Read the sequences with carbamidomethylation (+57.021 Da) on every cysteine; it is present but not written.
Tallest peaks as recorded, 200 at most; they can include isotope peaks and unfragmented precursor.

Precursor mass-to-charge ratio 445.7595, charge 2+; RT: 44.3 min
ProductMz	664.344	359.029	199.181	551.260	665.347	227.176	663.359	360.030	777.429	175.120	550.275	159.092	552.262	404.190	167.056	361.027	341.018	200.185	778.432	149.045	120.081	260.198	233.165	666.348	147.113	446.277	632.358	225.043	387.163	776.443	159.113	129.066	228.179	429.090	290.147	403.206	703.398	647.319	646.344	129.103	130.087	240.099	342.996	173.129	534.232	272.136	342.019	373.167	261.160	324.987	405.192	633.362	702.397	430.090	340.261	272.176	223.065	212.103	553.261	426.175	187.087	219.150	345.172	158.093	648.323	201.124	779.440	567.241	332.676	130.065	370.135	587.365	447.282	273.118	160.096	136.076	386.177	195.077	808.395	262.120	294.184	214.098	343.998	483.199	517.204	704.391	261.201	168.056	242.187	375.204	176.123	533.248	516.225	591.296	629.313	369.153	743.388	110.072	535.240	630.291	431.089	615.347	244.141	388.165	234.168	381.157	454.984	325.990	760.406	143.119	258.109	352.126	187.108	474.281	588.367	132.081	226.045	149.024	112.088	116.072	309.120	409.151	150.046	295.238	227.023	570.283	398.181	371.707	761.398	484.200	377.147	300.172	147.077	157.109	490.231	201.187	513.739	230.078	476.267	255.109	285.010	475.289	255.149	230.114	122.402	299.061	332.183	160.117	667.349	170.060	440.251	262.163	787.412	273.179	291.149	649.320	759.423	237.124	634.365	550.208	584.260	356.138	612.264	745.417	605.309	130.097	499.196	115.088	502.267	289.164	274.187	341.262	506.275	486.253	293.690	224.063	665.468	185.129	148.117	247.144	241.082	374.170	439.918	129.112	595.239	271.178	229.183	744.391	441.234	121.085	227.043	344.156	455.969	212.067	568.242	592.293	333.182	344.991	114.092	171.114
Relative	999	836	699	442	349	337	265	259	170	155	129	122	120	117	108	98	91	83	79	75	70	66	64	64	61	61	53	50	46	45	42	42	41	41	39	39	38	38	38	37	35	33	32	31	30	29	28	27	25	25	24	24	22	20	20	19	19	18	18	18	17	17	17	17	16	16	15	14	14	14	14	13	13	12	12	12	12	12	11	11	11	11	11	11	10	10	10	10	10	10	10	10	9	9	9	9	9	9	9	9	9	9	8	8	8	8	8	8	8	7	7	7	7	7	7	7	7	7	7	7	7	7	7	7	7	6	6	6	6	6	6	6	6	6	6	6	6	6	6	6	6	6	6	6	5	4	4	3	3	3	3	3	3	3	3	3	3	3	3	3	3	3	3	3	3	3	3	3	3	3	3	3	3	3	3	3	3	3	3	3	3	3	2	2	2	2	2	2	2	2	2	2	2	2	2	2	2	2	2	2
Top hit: LLLFNN[+0.9840]R, 98%
Molecular formula: C41H67N11O11 | Precursor mass error: +2.6 ppm | Intensity explained: 54%
What each peak is:
664.344  y5
199.181  a2
551.260  y4
665.347  y5+i
227.176  b2
777.429  y6
175.120  y1
552.262  y4+i
404.190  y3
200.185  a2+i
778.432  y6+i
120.081  immonium F
233.165  int(LF-CO)
666.348  y5+2i
387.163  y3-NH3
228.179  b2+i
290.147  y2
647.319  y5-NH3
534.232  y4-NH3
272.136  y2-H2O
261.160  int(LF)
405.192  y3+i
340.261  b3
553.261  y4+2i
158.093  y1-NH3
648.323  y5-NH3+i
779.440  y6+2i
332.676  y5²⁺
273.118  y2-NH3
386.177  y3-H2O
262.120  int(FN)
375.204  int(LFN)
176.123  y1+i
533.248  y4-H2O
535.240  y4-NH3+i
388.165  y3-NH3+i
234.168  int(LF-CO)+i
760.406  y6-NH3
112.088  immonium R-NH3
377.147  int(FNN[+0.9840])
157.109  y1-H2O
490.231  int(LFNN[+0.9840])
201.187  a2+2i
230.078  int(NN[+0.9840])
667.349  y5+3i
262.163  int(LF)+i
291.149  y2+i
649.320  y5-NH3+2i
341.262  b3+i
129.112  immonium R
229.183  b2+2i
121.085  immonium F+i

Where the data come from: Source species: Homo sapiens. Protease used: trypsin. Method used for fragmentation: HCD.